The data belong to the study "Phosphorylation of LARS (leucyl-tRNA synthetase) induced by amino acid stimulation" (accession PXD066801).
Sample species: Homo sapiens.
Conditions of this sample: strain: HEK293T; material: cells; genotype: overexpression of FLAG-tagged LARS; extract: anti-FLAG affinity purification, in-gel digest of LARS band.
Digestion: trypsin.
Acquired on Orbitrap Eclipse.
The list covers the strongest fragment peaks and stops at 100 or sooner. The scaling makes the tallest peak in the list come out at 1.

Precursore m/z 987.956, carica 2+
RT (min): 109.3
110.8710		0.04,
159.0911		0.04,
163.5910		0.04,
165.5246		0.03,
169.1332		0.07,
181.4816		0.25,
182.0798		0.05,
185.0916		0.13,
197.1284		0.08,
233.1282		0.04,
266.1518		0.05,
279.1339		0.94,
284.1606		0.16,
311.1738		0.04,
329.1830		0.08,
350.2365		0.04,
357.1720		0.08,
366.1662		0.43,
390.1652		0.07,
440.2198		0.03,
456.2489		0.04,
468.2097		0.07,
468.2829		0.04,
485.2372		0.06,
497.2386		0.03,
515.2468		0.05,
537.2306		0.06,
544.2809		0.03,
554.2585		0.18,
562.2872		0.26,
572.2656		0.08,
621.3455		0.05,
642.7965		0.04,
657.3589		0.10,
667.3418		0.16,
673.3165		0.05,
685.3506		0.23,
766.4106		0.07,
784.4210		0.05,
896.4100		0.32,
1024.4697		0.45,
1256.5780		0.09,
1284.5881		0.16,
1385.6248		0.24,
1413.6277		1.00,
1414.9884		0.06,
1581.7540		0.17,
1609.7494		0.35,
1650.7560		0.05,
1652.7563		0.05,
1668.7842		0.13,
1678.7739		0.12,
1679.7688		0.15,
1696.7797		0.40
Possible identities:
#1 RGFFIC[Carbamidomethyl]DQPYEPVSPY	very strong, 99%
Modifications: carbamidomethylation on C6
Theoretical neutral mass: 1973.8982 Da
Backbone bonds with an ion: 8 of 15
Taxon: Homo sapiens
Cleavage: one end was not made by the enzyme
Ions assigned: internal PV-CO = 169.1332 | y1 = 182.0798 | internal SP = 185.0916 | internal PV = 197.1284 | internal PVS-H2O = 266.1518 | y2 = 279.1339 | internal PVS = 284.1606 | y3 = 366.1662 | internal PYE = 390.1652 | y5-H2O = 544.2809 | y5 = 562.2872 | b5 = 621.3455 | b10++ = 642.7965 | y6-H2O = 673.3165 | b7 = 896.4100 | b8 = 1024.4697 | b10 = 1284.5881 | a11 = 1385.6248 | b11 = 1413.6277 | a13 = 1581.7540 | b13 = 1609.7494 | a14 = 1668.7842 | b14-H2O = 1678.7739 | b14-NH3 = 1679.7688 | b14 = 1696.7797